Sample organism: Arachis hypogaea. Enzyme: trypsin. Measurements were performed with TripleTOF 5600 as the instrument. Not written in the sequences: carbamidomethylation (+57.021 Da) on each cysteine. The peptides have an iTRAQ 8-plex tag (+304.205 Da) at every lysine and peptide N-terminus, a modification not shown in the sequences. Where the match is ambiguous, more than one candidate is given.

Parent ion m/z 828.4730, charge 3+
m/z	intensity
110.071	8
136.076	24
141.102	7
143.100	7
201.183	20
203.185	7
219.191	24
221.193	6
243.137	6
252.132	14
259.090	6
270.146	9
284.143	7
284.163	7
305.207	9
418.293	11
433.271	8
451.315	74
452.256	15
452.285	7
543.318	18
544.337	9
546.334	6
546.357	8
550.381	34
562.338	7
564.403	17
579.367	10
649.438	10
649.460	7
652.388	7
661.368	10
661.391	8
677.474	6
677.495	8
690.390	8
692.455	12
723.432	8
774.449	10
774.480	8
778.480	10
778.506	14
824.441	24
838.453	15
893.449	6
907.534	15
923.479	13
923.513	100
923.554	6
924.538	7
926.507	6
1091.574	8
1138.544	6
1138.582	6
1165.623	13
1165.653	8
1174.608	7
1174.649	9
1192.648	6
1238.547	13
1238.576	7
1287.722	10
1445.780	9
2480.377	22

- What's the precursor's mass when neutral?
  It comes to 2482.397 Da, via (m/z − 1.00728) × 3.

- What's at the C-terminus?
  Lysine (K).

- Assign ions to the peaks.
  451.32 (y1); 550.38 (y2); 649.46 (y3); 778.51 (y4); 907.53 (y5); 546.33 (y7(2+)); 433.27 (b1); 546.36 (b2); 661.39 (b3); 824.44 (b4); 923.51 (b5); 1192.65 (b8); 723.43 (y11-H2O(2+)); 1174.65 (b8-H2O); 1287.72 (b9-H2O); 1445.78 (b11-H2O); 252.13 (PAT-H2O internal); 259.09 (EE internal); 270.15 (PAT internal); 136.08 (imm(Y))

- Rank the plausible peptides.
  {"QLDYVPATISALEEVVK": "99%"}

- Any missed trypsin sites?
  The peptide contains none.

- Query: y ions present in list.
  y1, y2, y3, y4, y5 and y7.

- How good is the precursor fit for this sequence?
  Calc. m/z 828.4787, error -6.9 ppm.